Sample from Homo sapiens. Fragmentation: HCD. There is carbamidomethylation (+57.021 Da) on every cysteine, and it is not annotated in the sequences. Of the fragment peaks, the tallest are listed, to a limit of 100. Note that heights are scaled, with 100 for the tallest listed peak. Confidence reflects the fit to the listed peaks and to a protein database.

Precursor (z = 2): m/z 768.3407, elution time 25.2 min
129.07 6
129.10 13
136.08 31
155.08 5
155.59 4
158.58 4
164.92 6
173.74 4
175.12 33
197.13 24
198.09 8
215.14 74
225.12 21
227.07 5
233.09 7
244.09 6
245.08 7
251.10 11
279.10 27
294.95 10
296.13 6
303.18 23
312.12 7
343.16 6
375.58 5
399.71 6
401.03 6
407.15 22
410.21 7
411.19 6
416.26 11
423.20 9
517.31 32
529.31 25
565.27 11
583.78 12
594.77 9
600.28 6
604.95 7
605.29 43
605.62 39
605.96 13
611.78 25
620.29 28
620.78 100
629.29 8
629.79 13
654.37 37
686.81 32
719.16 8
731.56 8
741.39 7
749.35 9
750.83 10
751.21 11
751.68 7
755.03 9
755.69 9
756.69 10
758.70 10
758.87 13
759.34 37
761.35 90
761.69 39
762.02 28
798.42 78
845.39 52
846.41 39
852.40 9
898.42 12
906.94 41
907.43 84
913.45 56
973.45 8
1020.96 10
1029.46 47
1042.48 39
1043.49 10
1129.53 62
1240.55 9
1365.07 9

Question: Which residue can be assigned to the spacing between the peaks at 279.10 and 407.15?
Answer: The residue matching the gap of 128.05 is glutamine (Q), residue mass 128.06.

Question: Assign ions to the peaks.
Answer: y1+ +R 175.12, y2+ +Q 303.18, y3+ +L 416.26, y4+ +T 517.31, y5+ +H 654.37, y6+ +S 741.39, y7+ +G 798.42, y7++ 399.71, y8+ +D 913.45, y9+ +E 1042.48, y10+ +S 1129.53, y10++ 565.27, y11++ +Q 629.29, y12++ +N[Deamidated] 686.81, b2+ +YN[Deamidated] 279.10, b3+ +Q 407.15, y11-NH3+ 1240.55, y11-H2O++ 620.29, y11-NH3++ 620.78, a2+ 251.10, prec-H2O++ 759.34, int(TL-H2O) 197.13, int(TL) 215.14, int(ED-H2O) 227.07, int(N[Deamidated]Q) 244.09, int(ED) 245.08, imm(Y) 136.08

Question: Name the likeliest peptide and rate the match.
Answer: YN[Deamidated]QSEDGSHTLQR (98%)

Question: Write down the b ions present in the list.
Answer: b2 and b3.

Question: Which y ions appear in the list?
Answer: y1, y2, y3, y4, y5, y6, y7, y8, y9, y10, y11 and y12.

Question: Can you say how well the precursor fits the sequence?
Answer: Calc. m/z 768.3397, error +1.3 ppm.